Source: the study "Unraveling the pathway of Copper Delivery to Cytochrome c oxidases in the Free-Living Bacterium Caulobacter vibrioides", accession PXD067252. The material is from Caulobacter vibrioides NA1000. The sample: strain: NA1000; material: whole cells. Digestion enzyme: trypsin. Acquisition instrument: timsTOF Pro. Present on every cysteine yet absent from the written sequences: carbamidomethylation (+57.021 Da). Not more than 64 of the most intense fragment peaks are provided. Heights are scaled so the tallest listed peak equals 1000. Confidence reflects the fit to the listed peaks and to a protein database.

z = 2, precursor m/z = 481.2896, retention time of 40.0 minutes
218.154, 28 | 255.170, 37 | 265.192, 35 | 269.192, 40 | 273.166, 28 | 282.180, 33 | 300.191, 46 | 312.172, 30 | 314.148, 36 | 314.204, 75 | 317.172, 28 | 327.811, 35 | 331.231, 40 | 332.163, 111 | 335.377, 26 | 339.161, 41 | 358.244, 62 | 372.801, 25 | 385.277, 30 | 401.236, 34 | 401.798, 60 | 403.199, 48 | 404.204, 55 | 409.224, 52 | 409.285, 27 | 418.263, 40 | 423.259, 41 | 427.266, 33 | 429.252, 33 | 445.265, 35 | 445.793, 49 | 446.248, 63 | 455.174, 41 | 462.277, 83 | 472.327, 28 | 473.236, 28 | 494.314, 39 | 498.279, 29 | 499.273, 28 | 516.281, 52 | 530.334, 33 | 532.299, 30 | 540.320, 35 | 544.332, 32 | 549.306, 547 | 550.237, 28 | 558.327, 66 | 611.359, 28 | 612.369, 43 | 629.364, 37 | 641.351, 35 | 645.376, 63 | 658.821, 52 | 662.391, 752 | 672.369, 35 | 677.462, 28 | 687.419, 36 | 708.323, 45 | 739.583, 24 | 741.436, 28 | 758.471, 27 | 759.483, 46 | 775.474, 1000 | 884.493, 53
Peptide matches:
#1 SVLLSMLAK (confidence 0.99)
Chemical formula: C43H80N10O12S; Calculated mass: 960.5678 Da; Taxon: Caulobacter vibrioides; Observed mass: 960.565 Da; Order taken from the database: S1-V2, A8-K9
Labelled peaks:
218.15 → y(2)
282.18 → b(3)-H2O
300.19 → b(3)
314.20 → y(3)-NH3
331.23 → y(3)
332.16 → internal LSM
403.20 → internal SMLA
462.28 → y(4)
549.31 → y(5)
662.39 → y(6)
775.47 → y(7)